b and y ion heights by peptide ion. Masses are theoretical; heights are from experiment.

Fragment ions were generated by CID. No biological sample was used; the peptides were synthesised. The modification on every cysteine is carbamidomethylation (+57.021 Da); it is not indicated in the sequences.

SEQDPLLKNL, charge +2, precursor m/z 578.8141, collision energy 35
mz:217.082 int:70 = b(2); mz:246.145 int:121 = y(2); mz:345.140 int:34 = b(3); mz:349.234 int:4 = y(6)^2+;
mz:374.240 int:368 = y(3); mz:456.245 int:33 = b(8)^2+; mz:460.167 int:185 = b(4); mz:470.777 int:201 = y(8)^2+;
mz:487.324 int:166 = y(4); mz:513.267 int:999 = b(9)^2+; mz:535.298 int:26 = y(9)^2+; mz:557.220 int:220 = b(5);
mz:600.408 int:9 = y(5); mz:670.304 int:123 = b(6); mz:697.461 int:290 = y(6); mz:783.388 int:484 = b(7);
mz:812.488 int:124 = y(7); mz:911.483 int:192 = b(8); mz:940.546 int:88 = y(8); mz:1025.526 int:78 = b(9)

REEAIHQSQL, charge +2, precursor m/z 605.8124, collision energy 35
mz:260.160 int:58 = y(2); mz:286.151 int:35 = b(2); mz:300.161 int:4 = b(5)^2+; mz:347.193 int:81 = y(3);
mz:363.201 int:1 = y(6)^2+; mz:368.690 int:165 = b(6)^2+; mz:415.194 int:116 = b(3); mz:432.720 int:586 = b(7)^2+;
mz:463.241 int:33 = y(8)^2+; mz:475.251 int:162 = y(4); mz:476.236 int:541 = b(8)^2+; mz:486.231 int:184 = b(4);
mz:527.762 int:3 = y(9)^2+; mz:540.265 int:923 = b(9)^2+; mz:599.315 int:436 = b(5); mz:612.310 int:285 = y(5);
mz:725.394 int:49 = y(6); mz:736.374 int:999 = b(6); mz:796.431 int:55 = y(7); mz:864.432 int:467 = b(7);
mz:925.474 int:14 = y(8); mz:951.464 int:150 = b(8); mz:1054.516 int:10 = y(9); mz:1079.523 int:4 = b(9)

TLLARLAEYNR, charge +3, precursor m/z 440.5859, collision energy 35
mz:145.085 int:1 = y(2)^2+; mz:175.119 int:6 = y(1); mz:215.139 int:90 = b(2); mz:278.184 int:4 = b(5)^2+;
mz:289.162 int:2 = y(2); mz:326.656 int:5 = y(5)^2+; mz:328.223 int:15 = b(3); mz:334.726 int:5 = b(6)^2+;
mz:370.245 int:85 = b(7)^2+; mz:383.198 int:6 = y(6)^2+; mz:399.260 int:3 = b(4); mz:452.225 int:14 = y(3);
mz:461.249 int:8 = y(7)^2+; mz:496.767 int:63 = y(8)^2+; mz:516.298 int:4 = b(9)^2+; mz:553.309 int:999 = y(9)^2+;
mz:573.319 int:3 = b(10)^2+; mz:581.268 int:15 = y(4); mz:609.851 int:15 = y(10)^2+; mz:652.305 int:6 = y(5);
mz:668.445 int:2 = b(6); mz:739.482 int:2 = b(7); mz:765.389 int:1 = y(6); mz:868.525 int:1 = b(8);
mz:921.490 int:1 = y(7); mz:1105.611 int:1 = y(9)

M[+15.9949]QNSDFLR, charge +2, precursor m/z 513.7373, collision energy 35
mz:175.119 int:133 = y(1); mz:276.101 int:280 = b(2); mz:288.203 int:279 = y(2); mz:319.169 int:1 = y(5)^2+;
mz:390.144 int:117 = b(3); mz:435.271 int:304 = y(3); mz:440.220 int:14 = y(7)^2+; mz:477.176 int:56 = b(4);
mz:550.298 int:149 = y(4); mz:592.203 int:137 = b(5); mz:637.330 int:400 = y(5); mz:739.272 int:28 = b(6);
mz:751.373 int:999 = y(6); mz:852.356 int:57 = b(7); mz:879.432 int:64 = y(7)

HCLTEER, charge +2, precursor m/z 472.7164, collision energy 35
mz:175.119 int:179 = y(1); mz:298.097 int:380 = b(2); mz:304.162 int:718 = y(2); mz:321.139 int:2 = b(5)^2+;
mz:404.187 int:108 = y(6)^2+; mz:411.181 int:84 = b(3); mz:433.204 int:65 = y(3); mz:512.229 int:19 = b(4);
mz:534.252 int:348 = y(4); mz:641.271 int:514 = b(5); mz:647.336 int:869 = y(5); mz:770.314 int:114 = b(6);
mz:807.367 int:999 = y(6)

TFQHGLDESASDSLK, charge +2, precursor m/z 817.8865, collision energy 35
mz:249.123 int:32 = b(2); mz:260.197 int:17 = y(2); mz:347.229 int:150 = y(3); mz:354.182 int:1 = y(7)^2+;
mz:377.182 int:27 = b(3); mz:400.190 int:1 = b(7)^2+; mz:462.256 int:37 = y(4); mz:476.217 int:1 = y(9)^2+;
mz:508.228 int:12 = b(9)^2+; mz:514.241 int:151 = b(4); mz:543.746 int:15 = b(10)^2+; mz:549.288 int:88 = y(5);
mz:561.270 int:12 = y(11)^2+; mz:571.262 int:90 = b(5); mz:587.262 int:9 = b(11)^2+; mz:620.325 int:99 = y(6);
mz:629.799 int:683 = y(12)^2+; mz:644.776 int:17 = b(12)^2+; mz:684.346 int:450 = b(6); mz:688.292 int:46 = b(13)^2+;
mz:693.828 int:132 = y(13)^2+; mz:707.357 int:204 = y(7); mz:744.834 int:12 = b(14)^2+; mz:767.363 int:111 = y(14)^2+;
mz:799.373 int:392 = b(7); mz:836.400 int:352 = y(8); mz:928.416 int:126 = b(8); mz:951.427 int:377 = y(9);
mz:1015.448 int:36 = b(9); mz:1064.511 int:197 = y(10); mz:1086.485 int:57 = b(10); mz:1121.532 int:999 = y(11);
mz:1173.517 int:34 = b(11); mz:1258.591 int:462 = y(12); mz:1288.544 int:173 = b(12); mz:1375.576 int:47 = b(13);
mz:1386.650 int:23 = y(13); mz:1488.660 int:74 = b(14)